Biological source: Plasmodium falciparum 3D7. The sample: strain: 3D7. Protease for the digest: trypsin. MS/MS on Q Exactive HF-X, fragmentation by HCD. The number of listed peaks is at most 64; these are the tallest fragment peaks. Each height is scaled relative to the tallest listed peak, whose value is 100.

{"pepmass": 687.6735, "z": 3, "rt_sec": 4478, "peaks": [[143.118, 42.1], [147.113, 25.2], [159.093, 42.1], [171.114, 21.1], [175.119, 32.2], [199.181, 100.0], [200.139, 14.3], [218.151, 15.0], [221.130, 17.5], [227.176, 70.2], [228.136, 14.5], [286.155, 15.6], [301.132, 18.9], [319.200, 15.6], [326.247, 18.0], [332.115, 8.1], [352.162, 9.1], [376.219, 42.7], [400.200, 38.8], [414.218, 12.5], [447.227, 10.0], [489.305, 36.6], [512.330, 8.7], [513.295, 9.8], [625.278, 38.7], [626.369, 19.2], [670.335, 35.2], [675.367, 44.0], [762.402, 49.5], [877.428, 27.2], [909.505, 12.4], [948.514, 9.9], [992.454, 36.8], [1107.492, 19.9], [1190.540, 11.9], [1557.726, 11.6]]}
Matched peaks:
147.113	y1 +K
218.151	y2 +A
319.200	y3 +T
376.219	y4 +G
489.305	y5 +I
675.367	y7 +GE
762.402	y8 +S
877.428	y9 +D
992.454	y10 +D
1107.492	y11 +D
227.176	b2 +LI
326.247	b3 +V
512.330	b4 +W
626.369	b5 +N
200.139	y2-H2O
1190.540	y12-H2O
199.181	a2
143.118	int. IG-CO
171.114	int. IG
228.136	int. NI
286.155	int. VW
301.132	int. WN
400.200	int. VWN
414.218	int. WNI
159.093	imm W
Sequences that fit:
* LIVWNINTDDDSGEIGTAK, 99%
Mods: none
Formula: C89H141N23O33
Monoisotopic mass: 2060.0062 Da
Source protein: Receptor for activated c kinase (PF3D7_0826700, Q8IBA0)
Protein positions: 47-65
Taxon: Plasmodium falciparum
Observed mass: 2059.999 Da